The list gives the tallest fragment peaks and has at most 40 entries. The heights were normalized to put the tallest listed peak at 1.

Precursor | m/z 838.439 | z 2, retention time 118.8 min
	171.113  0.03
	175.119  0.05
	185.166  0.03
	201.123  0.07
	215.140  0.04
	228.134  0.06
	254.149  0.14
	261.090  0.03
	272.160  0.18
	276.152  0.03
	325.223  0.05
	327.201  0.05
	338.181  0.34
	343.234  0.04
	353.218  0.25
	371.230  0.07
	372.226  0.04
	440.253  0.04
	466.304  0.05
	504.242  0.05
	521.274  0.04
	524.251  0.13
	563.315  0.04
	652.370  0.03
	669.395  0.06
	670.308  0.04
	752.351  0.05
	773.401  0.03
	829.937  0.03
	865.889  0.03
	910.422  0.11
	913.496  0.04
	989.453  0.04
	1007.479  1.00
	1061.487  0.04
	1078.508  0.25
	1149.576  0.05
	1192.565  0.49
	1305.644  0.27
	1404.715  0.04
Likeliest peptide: GLTVLNAPGTIDADYR
Reliability: confident, 99%
Alternatives: nothing close
Mods: none | Molecular formula: C73H118N20O25 | Monoisotopic mass: 1674.8577 Da | Share of listed intensity explained: 89% | Backbone bonds with an ion: 11 of 15 | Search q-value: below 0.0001 | Protein: Deoxyuridine 5'-triphosphate nucleotidohydrolase (dut, O66592) | Position in protein: 77-92 | Protein's organism: Aquifex aeolicus | Measured neutral mass: 1674.863 Da | Residues whose order the peaks leave open: G1-L2, G9-T10, I11-D12, A13-D14
Peak annotations:
b2	171.113
y1	175.119
int(TV)	201.123
int(LT)	215.140
int(LN)	228.134
b3-H2O	254.149
b3	272.160
int(VLN)	327.201
y2	338.181
a4	343.234
b4-H2O	353.218
b4	371.230
b5-H2O	466.304
y9²⁺	504.242
y4	524.251
b7-NH3	652.370
b7	669.395
y6	752.351
precursor-NH3²⁺	829.937
y8	910.422
y9-H2O	989.453
y9	1007.479
y10-NH3	1061.487
y10	1078.508
y11	1192.565
y12	1305.644
y13	1404.715

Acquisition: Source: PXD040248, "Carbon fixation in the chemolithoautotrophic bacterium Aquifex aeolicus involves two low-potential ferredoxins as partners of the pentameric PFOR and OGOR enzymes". Source species: Aquifex aeolicus. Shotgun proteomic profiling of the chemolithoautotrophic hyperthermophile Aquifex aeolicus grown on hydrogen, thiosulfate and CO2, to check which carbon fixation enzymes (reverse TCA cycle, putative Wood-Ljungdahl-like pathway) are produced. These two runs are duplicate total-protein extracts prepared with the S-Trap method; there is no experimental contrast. Recorded for this sample: strain: VF5; material: cells; medium: SME mineral medium with thiosulfate under H2/CO2; time: late exponential phase; extract: total protein extract (5% SDS), S-Trap digestion. Peptides were generated by digestion with trypsin. Acquired on Q Exactive with HCD.